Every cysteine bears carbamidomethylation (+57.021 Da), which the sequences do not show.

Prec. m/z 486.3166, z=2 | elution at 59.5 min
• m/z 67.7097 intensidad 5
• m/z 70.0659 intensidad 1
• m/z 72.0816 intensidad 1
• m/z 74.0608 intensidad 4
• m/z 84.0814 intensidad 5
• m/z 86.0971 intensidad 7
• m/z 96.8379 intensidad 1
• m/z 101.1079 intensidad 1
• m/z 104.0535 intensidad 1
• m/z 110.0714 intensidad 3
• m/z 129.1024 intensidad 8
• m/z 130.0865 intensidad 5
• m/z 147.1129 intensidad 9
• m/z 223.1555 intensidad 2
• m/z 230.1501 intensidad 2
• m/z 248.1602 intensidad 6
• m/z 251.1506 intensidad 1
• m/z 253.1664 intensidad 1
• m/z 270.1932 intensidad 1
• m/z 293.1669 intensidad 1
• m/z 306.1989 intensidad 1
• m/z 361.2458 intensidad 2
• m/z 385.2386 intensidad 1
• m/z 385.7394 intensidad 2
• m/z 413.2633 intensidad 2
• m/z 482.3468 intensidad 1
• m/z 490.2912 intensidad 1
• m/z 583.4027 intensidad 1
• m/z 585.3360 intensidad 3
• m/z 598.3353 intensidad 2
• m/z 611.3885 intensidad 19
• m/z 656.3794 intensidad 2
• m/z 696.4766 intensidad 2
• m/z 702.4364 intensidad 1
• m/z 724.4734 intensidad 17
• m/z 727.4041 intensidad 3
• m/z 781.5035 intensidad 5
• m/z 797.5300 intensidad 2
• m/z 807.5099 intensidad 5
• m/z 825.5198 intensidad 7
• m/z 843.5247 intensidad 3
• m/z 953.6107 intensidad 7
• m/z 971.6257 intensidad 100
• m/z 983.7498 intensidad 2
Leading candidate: LRVIELTK (near certain)
Mods: none
Chemical formula: C44H82N12O12
Bonds covered: 5 of 7
Observed mass: 970.619 Da
Fragment annotation: Imm-V at 72.0816, Imm-T at 74.0608, Imm-K-NH3 at 84.0814, Imm-L/I at 86.0971, Imm-K at 101.1079, y1-H2O at 129.1024, y1-NH3 at 130.0865, y1 at 147.1129, y2-H2O at 230.1501, y2 at 248.1602, b2-NH3 at 253.1664, b2 at 270.1932, b5++ at 306.1989, y3 at 361.2458, b7++ at 413.2633, b4 at 482.3468, y4 at 490.2912, b5 at 611.3885, a6 at 696.4766, y6 at 702.4364, b6 at 724.4734, a7 at 797.5300, b7-H2O at 807.5099, b7 at 825.5198, precursor at 971.6257

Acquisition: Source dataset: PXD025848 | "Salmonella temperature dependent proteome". The sample was prepared from Salmonella enterica subsp. enterica serovar Typhimurium str. 14028S. Conditions of this sample: strain: 14028s (NCTC 12023); genotype: wild type; material: whole cell lysate; treatment: growth temperature 20 °C; medium: LB medium. Proteolysis: trypsin. Instrument: Q Exactive.